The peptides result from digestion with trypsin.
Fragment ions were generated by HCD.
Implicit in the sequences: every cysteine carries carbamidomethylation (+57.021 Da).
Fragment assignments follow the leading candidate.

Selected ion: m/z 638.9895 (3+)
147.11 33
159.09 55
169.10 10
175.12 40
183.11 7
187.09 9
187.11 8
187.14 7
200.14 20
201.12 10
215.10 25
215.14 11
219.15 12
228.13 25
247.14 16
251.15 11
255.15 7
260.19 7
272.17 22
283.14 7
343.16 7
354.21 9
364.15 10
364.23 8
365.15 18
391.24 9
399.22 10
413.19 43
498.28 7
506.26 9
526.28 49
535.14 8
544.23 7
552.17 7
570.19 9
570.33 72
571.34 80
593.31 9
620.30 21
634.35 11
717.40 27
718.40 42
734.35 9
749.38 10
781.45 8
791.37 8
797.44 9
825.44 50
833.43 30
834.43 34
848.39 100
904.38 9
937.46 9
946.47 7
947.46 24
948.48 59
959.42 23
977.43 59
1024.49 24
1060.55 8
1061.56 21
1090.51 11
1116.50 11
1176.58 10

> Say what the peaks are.
ion	m/z
y1 +K	147.11
y2 +I	260.19
y3 +M	391.24
y4 +D	506.26
y5 +N	620.30
y6 +N	734.35
y7 +G	791.37
y8 +G	848.39
y9 +E	977.43
y10 +L	1090.51
b3 +FQH	413.19
b4 +L	526.28
b6 +IW	825.44
y9-H2O	959.42
a4	498.28
int. HLI	364.23
imm(W)	159.09

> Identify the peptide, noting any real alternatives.
- FQHLIWLEGGNNDMIK [very strong, 99%]

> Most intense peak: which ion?
For m/z 848.39, the assignment is y8: the last 8 residues (GGNNDMIK), charge 1+.